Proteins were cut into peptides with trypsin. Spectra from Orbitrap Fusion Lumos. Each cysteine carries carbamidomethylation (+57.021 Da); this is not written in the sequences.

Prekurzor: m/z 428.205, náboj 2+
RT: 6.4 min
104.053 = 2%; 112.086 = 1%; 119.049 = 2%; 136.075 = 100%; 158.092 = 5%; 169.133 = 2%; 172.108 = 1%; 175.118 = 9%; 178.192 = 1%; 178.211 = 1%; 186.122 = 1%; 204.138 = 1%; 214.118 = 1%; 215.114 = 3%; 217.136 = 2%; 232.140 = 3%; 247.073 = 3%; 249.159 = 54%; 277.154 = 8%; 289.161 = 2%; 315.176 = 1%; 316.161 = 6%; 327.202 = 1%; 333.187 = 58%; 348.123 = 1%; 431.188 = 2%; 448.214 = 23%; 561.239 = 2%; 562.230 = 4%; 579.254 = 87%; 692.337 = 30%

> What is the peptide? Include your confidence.
YLMDTGR
Certainty: secure

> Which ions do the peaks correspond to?
immonium M 104.053
immonium R-NH3 112.086
immonium Y 136.075
y1-NH3 158.092
y1 175.118
y2-NH3 215.114
y2 232.140
internal-MD 247.073
a2 249.159
b2 277.154
y3-H2O 315.176
y3-NH3 316.161
y3 333.187
internal-MDT 348.123
y4-NH3 431.188
y4 448.214
y5-H2O 561.239
y5-NH3 562.230
y5 579.254
y6 692.337